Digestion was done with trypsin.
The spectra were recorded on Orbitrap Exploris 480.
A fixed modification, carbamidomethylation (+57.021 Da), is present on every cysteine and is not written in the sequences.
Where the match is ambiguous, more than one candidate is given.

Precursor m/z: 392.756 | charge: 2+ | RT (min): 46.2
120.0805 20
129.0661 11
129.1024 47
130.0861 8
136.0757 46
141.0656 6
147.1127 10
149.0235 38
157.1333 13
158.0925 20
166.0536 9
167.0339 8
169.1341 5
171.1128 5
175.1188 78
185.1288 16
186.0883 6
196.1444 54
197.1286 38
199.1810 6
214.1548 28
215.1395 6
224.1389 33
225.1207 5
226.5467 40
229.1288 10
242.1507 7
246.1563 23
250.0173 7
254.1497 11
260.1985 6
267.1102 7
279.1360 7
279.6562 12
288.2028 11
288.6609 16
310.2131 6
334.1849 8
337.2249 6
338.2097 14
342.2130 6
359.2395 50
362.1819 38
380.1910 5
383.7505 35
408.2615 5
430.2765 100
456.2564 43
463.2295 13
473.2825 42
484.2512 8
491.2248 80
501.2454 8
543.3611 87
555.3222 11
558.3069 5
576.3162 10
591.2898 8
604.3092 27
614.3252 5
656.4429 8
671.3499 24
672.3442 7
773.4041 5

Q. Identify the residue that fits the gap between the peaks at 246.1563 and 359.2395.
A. A residue mass of 113.0841, that of leucine or isoleucine (L/I), matches the observed gap of 113.0832.

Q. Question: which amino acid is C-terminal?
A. The residue is arginine (R).

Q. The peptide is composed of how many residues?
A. 7 amino acid residues.

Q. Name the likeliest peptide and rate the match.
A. QLIALAR
How sure: secure

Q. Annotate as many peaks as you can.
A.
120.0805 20 ?
129.0661 11 ?
129.1024 47 ?
130.0861 8 ?
136.0757 46 ?
141.0656 6 ?
147.1127 10 ?
149.0235 38 ?
157.1333 13 ?
158.0925 20 y(1)-NH3
166.0536 9 ?
167.0339 8 ?
169.1341 5 ?
171.1128 5 ?
175.1188 78 y(1)
185.1288 16 ?
186.0883 6 ?
196.1444 54 ?
197.1286 38 ?
199.1810 6 ?
214.1548 28 a(2)
215.1395 6 ?
224.1389 33 b(2)-H2O
225.1207 5 b(2)-NH3
226.5467 40 ?
229.1288 10 y(2)-NH3
242.1507 7 b(2)
246.1563 23 y(2)
250.0173 7 ?
254.1497 11 ?
260.1985 6 ?
267.1102 7 ?
279.1360 7 ?
279.6562 12 ?
288.2028 11 ?
288.6609 16 ?
310.2131 6 ?
334.1849 8 ?
337.2249 6 b(3)-H2O
338.2097 14 b(3)-NH3
342.2130 6 y(3)-NH3
359.2395 50 y(3)
362.1819 38 ?
380.1910 5 ?
383.7505 35 precursor-H2O²⁺
408.2615 5 b(4)-H2O
430.2765 100 y(4)
456.2564 43 ?
463.2295 13 ?
473.2825 42 ?
484.2512 8 ?
491.2248 80 ?
501.2454 8 ?
543.3611 87 y(5)
555.3222 11 ?
558.3069 5 ?
576.3162 10 ?
591.2898 8 ?
604.3092 27 ?
614.3252 5 ?
656.4429 8 y(6)
671.3499 24 ?
672.3442 7 ?
773.4041 5 ?

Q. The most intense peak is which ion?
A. At m/z 430.2765: y(4), corresponding to the last 4 residues (ALAR), charge 1+.

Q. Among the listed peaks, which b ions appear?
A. b2.